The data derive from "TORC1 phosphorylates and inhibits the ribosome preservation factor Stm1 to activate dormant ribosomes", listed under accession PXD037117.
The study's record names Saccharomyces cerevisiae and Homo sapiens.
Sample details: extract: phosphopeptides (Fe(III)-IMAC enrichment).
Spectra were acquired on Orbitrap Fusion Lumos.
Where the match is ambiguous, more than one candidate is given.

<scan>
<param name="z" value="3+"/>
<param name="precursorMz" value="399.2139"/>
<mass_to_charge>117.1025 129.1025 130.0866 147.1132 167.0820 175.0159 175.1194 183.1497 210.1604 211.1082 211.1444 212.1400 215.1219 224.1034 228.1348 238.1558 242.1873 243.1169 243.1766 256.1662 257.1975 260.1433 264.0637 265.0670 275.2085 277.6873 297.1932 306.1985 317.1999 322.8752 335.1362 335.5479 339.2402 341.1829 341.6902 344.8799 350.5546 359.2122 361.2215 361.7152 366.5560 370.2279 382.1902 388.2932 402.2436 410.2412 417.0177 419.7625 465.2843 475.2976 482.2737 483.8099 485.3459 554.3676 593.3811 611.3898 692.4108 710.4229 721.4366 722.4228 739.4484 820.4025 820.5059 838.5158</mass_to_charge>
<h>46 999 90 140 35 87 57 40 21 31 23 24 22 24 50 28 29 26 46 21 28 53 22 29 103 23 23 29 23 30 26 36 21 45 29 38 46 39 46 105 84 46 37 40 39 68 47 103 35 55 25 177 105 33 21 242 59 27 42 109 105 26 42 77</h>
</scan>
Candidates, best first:
  MKVQGS[+79.9663]PLKK - 99%
Formula: C49H91N14O16PS
Error: +0.2 ppm
Precursor neutral mass: 1194.620 Da
Residues the ladder does not order: M1-K2, Q4-S6
Identified fragments:
y1 147.1132
y2 275.2085
y3 388.2932
y4 485.3459
y4²⁺ 243.1766
b2 260.1433
b3 359.2122
y1-H2O 129.1025
y1-NH3 130.0866
y2-H2O 257.1975
y5-H3PO4 554.3676
y5-H3PO4²⁺ 277.6873
y6-H3PO4 611.3898
y6-H3PO4²⁺ 306.1985
y7-H3PO4 739.4484
y7-NH3 820.4025
y7-H3PO4²⁺ 370.2279
y8-H3PO4 838.5158
y8-H3PO4²⁺ 419.7625
y9-H3PO4²⁺ 483.8099
b2-NH3 243.1169
precursor-H3PO4³⁺ 366.5560
int(PLK) 339.2402